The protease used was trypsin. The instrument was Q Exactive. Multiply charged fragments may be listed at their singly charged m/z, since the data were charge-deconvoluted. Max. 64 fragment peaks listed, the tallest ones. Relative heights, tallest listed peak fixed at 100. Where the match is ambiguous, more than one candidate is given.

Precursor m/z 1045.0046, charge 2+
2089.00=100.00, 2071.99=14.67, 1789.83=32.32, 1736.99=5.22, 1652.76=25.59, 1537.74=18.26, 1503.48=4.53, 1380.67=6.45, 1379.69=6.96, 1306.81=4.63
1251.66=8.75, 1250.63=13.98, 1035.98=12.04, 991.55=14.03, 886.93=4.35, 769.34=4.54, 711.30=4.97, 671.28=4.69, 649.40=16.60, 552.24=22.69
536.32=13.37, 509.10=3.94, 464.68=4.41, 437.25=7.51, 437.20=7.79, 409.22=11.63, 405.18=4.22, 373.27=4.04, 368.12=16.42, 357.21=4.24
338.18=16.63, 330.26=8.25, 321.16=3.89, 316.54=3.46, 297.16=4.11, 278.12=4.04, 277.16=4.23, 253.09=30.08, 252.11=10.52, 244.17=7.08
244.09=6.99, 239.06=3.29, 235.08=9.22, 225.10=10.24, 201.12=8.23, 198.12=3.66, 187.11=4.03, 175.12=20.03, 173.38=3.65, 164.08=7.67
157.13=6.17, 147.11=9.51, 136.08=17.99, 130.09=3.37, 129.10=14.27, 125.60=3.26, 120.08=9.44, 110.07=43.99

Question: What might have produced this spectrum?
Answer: ALDHDGTEC[Carbamidomethyl]VENVIVVYR, very strong

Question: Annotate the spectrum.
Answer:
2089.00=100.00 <precursor>, 2071.99=14.67 <?>, 1789.83=32.32 <y15>, 1736.99=5.22 <?>, 1652.76=25.59 <b15>, 1537.74=18.26 <y13>, 1503.48=4.53 <?>, 1380.67=6.45 <?>, 1379.69=6.96 <y11>, 1306.81=4.63 <?>
1251.66=8.75 <?>, 1250.63=13.98 <?>, 1035.98=12.04 <precursor-H2O^2>, 991.55=14.03 <y8>, 886.93=4.35 <y15-NH3^2>, 769.34=4.54 <?>, 711.30=4.97 <?>, 671.28=4.69 <b12^2>, 649.40=16.60 <y5>, 552.24=22.69 <b5>
536.32=13.37 <y4>, 509.10=3.94 <?>, 464.68=4.41 <?>, 437.25=7.51 <y3>, 437.20=7.79 <?>, 409.22=11.63 <?>, 405.18=4.22 <?>, 373.27=4.04 <?>, 368.12=16.42 <internal-DHD>, 357.21=4.24 <?>
338.18=16.63 <y2>, 330.26=8.25 <?>, 321.16=3.89 <y2-NH3>, 316.54=3.46 <?>, 297.16=4.11 <?>, 278.12=4.04 <?>, 277.16=4.23 <?>, 253.09=30.08 <internal-DH>, 252.11=10.52 <?>, 244.17=7.08 <?>
244.09=6.99 <internal-EN>, 239.06=3.29 <?>, 235.08=9.22 <?>, 225.10=10.24 <internal-DH-CO>, 201.12=8.23 <?>, 198.12=3.66 <?>, 187.11=4.03 <?>, 175.12=20.03 <y1>, 173.38=3.65 <?>, 164.08=7.67 <?>
157.13=6.17 <a2>, 147.11=9.51 <?>, 136.08=17.99 <imm(Y)>, 130.09=3.37 <?>, 129.10=14.27 <?>, 125.60=3.26 <?>, 120.08=9.44 <?>, 110.07=43.99 <imm(H)>

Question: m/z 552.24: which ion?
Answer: m/z 552.24 is labelled b5, which refers to the first 5 residues (ALDHD), charge 1+.

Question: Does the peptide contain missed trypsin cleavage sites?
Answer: No, none.

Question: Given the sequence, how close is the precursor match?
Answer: By calculation the m/z is 1045.0046, which means an error of 0.0 ppm.